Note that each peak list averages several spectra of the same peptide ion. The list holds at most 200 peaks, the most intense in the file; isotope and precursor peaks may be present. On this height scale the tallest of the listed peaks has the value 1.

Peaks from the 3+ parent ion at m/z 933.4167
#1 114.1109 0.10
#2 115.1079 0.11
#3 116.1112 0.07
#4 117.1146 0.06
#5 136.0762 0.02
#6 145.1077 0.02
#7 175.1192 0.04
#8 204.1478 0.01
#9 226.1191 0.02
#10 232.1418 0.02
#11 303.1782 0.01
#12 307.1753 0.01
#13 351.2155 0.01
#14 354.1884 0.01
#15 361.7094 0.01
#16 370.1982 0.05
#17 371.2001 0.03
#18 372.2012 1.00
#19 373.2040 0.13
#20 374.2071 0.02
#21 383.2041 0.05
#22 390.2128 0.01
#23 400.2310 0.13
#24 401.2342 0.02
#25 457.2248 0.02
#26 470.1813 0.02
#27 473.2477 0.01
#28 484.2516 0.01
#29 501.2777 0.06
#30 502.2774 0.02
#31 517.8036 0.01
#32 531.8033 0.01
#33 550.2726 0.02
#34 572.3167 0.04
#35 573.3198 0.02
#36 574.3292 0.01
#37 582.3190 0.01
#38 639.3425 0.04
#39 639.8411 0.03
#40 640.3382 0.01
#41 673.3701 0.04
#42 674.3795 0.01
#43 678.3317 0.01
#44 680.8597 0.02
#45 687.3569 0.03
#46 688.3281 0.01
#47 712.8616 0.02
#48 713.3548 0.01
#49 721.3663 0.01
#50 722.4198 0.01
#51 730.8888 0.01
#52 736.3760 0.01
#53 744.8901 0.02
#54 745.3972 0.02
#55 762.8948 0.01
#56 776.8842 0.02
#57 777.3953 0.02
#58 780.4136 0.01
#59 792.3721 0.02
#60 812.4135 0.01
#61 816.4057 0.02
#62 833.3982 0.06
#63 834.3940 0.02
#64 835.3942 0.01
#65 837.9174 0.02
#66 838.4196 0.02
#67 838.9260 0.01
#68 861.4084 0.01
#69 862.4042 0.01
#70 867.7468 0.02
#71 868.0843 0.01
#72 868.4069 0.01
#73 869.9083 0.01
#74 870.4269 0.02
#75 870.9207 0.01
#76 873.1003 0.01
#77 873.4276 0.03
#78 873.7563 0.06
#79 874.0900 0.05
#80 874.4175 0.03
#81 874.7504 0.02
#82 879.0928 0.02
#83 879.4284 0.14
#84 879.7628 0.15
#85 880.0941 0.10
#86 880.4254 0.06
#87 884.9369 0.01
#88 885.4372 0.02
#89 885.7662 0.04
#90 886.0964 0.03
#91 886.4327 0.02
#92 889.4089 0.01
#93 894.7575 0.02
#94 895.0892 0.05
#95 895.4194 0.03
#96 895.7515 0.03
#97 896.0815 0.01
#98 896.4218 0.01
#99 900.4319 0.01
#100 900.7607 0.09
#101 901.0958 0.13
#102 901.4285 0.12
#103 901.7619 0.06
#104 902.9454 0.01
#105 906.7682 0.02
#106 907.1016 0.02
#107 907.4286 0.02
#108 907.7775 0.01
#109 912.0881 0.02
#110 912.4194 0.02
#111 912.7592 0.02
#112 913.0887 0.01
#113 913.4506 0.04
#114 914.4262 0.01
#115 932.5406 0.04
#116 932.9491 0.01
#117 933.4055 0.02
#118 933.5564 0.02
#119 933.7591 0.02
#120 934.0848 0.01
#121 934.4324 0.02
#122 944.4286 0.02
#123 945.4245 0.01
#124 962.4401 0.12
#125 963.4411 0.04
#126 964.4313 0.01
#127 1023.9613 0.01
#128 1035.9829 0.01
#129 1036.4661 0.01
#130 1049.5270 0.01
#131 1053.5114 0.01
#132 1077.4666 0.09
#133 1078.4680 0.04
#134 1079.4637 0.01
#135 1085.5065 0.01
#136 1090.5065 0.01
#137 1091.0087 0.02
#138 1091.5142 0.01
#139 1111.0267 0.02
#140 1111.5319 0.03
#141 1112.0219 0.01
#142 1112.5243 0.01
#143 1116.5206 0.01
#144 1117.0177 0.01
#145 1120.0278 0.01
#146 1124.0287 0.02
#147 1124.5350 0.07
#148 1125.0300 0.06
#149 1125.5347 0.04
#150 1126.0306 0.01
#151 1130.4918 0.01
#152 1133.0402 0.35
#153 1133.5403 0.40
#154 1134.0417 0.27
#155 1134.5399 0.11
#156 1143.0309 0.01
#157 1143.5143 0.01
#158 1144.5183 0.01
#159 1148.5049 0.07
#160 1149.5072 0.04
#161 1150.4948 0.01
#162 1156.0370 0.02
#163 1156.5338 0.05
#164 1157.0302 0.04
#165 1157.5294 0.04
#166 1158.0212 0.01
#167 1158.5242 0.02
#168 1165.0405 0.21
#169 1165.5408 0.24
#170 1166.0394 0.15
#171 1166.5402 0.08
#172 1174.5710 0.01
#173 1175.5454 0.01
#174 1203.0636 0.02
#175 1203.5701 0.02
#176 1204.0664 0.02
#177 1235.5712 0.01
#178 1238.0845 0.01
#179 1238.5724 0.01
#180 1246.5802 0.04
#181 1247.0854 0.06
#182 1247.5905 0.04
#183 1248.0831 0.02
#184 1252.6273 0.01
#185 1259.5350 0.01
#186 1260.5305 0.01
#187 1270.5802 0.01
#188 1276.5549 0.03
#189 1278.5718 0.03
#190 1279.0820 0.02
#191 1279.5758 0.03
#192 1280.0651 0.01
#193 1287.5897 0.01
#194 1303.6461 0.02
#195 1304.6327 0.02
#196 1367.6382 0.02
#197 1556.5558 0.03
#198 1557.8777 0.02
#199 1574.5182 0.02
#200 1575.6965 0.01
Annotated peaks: 114.1109 reporter ion, 115.1079 reporter ion, 116.1112 reporter ion, 117.1146 reporter ion, 145.1077 intact tag, 175.1192 y1, 204.1478 a1, 226.1191 int. PQ, 232.1418 b1, 303.1782 y2, 351.2155 int. PPR, 361.7094 b6-H3PO4++, 371.2001 int. TATP, 372.2012 b3-H3PO4, 373.2040 b3-H3PO4 iso1, 374.2071 b3-H3PO4 iso2, 383.2041 y3-NH3, 400.2310 y3, 401.2342 y3 iso1, 470.1813 b3, 484.2516 y4-NH3, 501.2777 y4, 502.2774 y4 iso1, 531.8033 b10-H3PO4++, 572.3167 y5, 573.3198 y5 iso1, 574.3292 y5 iso2, 582.3190 b11-H3PO4++, 639.3425 b12-H3PO4++, 639.8411 b12-H3PO4++ iso1, 640.3382 b12-H3PO4++ iso2, 673.3701 y6, 674.3795 y6 iso1, 688.3281 b12++, 712.8616 b13-H3PO4++, 713.3548 b13-H3PO4++ iso1, 722.4198 b6-H3PO4, 776.8842 b14-H3PO4++, 777.3953 b14-H3PO4++ iso1, 812.4135 b15-H3PO4++, 833.3982 y7, 834.3940 y7 iso1, 835.3942 y7 iso2, 861.4084 b15++, 900.7607 p-H3PO4+++, 901.0958 p-H3PO4+++ iso1, 901.4285 p-H3PO4+++ iso2, 901.7619 p-H3PO4+++ iso3, 912.0881 p-CH4SO+++, 912.4194 p-CH4SO+++ iso1, 912.7592 p-CH4SO+++ iso2, 913.0887 p-CH4SO+++ iso3, 944.4286 y8-H2O, 945.4245 y8-H2O iso1, 962.4401 y8, 963.4411 y8 iso1, 964.4313 y8 iso2, 1077.4666 y9, 1078.4680 y9 iso1, 1079.4637 y9 iso2, 1116.5206 y20++, 1117.0177 y20++ iso1, 1130.4918 y10-H2O, 1133.0402 y21-CH4SO++, 1133.5403 y21-CH4SO++ iso1, 1134.0417 y21-CH4SO++ iso2, 1134.5399 y21-CH4SO++ iso3, 1148.5049 y10, 1149.5072 y10 iso1, 1150.4948 y10 iso2, 1156.0370 y21-H2O++, 1156.5338 y21-NH3++, 1157.0302 y21-NH3++ iso1, 1157.5294 y21-NH3++ iso2, 1158.0212 y21-NH3++ iso3, 1165.0405 y21++, 1165.5408 y21++ iso1, 1166.0394 y21++ iso2, 1166.5402 y21++ iso3, 1259.5350 y11-NH3, 1260.5305 y11-NH3 iso1, 1276.5549 y11
Proposed peptide: [iTRAQ4plex]-SGT[Phospho]PPRPGSVTNM[Oxidation]QADEC[Carbamidomethyl]TATPQR
Chance of being right: 0.90
Alternative assignments: [iTRAQ4plex]-S[Phospho]GTPPRPGSVTNM[Oxidation]QADEC[Carbamidomethyl]TATPQR, 0.05
The peaks do not settle the modification site.
Mods: an iTRAQ 4-plex tag on the N-terminus, phosphorylation on T3, oxidation on M13 and carbamidomethylation on C18 | Chemical formula: C106[13C]3H181N35[15N]O44PS2 | Calculated monoisotopic mass: 2797.2282 Da | Matched intensity: 67% | Protein: Serine/arginine repetitive matrix protein 2 (Srrm2, Q8BTI8) | Protein's organism: Mus musculus

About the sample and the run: The analysed material came from Mus musculus. Peptides were fragmented with HCD.